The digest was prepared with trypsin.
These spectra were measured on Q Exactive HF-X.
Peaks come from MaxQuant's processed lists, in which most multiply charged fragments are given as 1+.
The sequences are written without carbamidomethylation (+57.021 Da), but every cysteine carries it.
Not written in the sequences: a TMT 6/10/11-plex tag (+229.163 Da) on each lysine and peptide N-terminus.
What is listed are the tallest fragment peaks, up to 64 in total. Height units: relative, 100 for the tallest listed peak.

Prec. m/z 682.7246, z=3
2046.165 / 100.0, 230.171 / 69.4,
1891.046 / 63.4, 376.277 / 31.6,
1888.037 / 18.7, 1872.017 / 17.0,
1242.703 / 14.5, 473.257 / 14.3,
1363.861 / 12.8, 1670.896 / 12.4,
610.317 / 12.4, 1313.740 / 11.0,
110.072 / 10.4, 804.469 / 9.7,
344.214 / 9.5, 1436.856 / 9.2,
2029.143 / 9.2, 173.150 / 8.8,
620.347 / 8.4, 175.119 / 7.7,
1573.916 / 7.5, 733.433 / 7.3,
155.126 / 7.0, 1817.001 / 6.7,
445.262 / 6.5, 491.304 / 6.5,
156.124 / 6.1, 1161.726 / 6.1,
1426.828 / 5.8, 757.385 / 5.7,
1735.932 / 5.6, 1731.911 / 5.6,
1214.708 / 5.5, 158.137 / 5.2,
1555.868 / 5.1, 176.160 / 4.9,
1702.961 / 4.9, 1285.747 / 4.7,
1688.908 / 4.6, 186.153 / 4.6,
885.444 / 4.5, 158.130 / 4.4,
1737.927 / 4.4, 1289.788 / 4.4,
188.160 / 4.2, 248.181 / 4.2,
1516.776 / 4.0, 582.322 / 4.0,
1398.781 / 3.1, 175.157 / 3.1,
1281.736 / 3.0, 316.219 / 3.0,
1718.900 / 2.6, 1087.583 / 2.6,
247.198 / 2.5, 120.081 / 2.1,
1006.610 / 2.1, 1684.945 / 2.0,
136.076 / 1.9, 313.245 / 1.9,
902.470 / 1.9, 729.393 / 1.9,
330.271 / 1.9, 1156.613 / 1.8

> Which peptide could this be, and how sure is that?
NEHFQKAIEDK
Posterior probability: 99%

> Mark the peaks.
- y1 +K, 376.277
- y2 +D, 491.304
- y3 +E, 620.347
- y4 +I, 733.433
- y5 +A, 804.469
- y6 +K, 1161.726
- y7 +Q, 1289.788
- y8 +F, 1436.856
- y9 +H, 1573.916
- y10 +E, 1702.961
- b1 +N, 344.214
- b2 +E, 473.257
- b3 +H, 610.317
- b4 +F, 757.385
- b5 +Q, 885.444
- b6 +K, 1242.703
- b7 +A, 1313.740
- b8 +I, 1426.828
- b9 +E, 1555.868
- b10 +D, 1670.896
- y10-H2O, 1684.945
- a1, 316.219
- a2, 445.262
- a3, 582.322
- a4, 729.393
- a6, 1214.708
- a7, 1285.747
- p, 2046.165
- imm. H, 110.072
- imm. F, 120.081
- whole tag, 230.171

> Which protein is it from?
Desmoplakin (DSP, P15924), residues 1682 to 1692.

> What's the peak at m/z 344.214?
The signal at m/z 344.214 is annotated b1: the first residue (N), charge 1+.